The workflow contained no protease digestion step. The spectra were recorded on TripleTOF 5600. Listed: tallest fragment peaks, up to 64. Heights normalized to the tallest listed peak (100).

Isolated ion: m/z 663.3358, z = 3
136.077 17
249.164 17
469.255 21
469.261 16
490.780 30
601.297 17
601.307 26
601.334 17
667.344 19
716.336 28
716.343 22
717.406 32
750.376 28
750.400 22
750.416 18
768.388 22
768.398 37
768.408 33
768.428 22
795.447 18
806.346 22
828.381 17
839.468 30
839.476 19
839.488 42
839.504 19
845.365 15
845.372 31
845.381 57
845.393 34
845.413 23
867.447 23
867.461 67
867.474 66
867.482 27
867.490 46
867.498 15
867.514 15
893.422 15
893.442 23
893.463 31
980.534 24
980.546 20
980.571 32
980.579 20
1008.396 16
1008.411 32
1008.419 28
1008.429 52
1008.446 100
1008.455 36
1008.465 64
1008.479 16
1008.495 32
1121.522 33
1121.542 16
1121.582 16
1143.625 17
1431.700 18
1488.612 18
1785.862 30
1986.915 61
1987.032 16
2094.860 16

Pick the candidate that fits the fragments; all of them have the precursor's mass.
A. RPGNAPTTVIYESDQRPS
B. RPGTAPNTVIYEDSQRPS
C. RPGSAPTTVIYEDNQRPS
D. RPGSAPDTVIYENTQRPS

C

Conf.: 99%
Ion assignments: y(5) (601.307), y(6) (716.336), y(7) (845.372), y(8) (1008.446), y(9) (1121.522), b(5) (469.255), b(7) (667.344), b(8) (768.398), b(9) (867.474), b(10) (980.546), b(10)++ (490.780), b(11) (1143.625), b(16) (1785.862), b(16)++ (893.442), y(7)-NH3 (828.381), b(8)-H2O (750.400), a(9) (839.476), imm Y (136.077)